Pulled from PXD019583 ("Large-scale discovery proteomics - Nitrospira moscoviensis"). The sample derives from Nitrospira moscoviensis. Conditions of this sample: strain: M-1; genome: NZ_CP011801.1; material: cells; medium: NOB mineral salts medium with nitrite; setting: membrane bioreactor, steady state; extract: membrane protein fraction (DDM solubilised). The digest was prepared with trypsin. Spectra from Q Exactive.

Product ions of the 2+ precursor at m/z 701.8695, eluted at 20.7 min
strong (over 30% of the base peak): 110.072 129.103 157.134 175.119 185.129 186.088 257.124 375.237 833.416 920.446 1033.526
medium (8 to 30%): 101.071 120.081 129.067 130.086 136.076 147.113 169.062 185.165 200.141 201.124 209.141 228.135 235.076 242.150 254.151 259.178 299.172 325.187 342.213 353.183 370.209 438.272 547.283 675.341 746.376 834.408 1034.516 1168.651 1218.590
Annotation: 175.119 y_1+ +R, 375.237 y_3+ +LS, 547.283 y_5+ +GD, 675.341 y_6+ +Q, 746.376 y_7+ +A, 833.416 y_8+ +S, 920.446 y_9+ +S, 1033.526 y_10+ +L, 1218.590 y_12+ +GQ, 185.129 b_2+ +LA, 242.150 b_3+ +G, 370.209 b_4+ +Q, 353.183 b_4-NH3+, 157.134 a_2+, 342.213 a_4+, 129.067 int. AG, 186.088 int. GQ, 201.124 int. LS, 257.124 int. AGQ, 299.172 int. GQL, 101.071 imm(Q)
Potential peptides:
1. LAGQLSSAQGDLSR	0.99
Mods: none; Elemental formula: C57H99N19O22; Error: +2.3 ppm; Matched intensity: 63%; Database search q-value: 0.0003; Taxon: Nitrospira moscoviensis; Observed mass: 1401.724 Da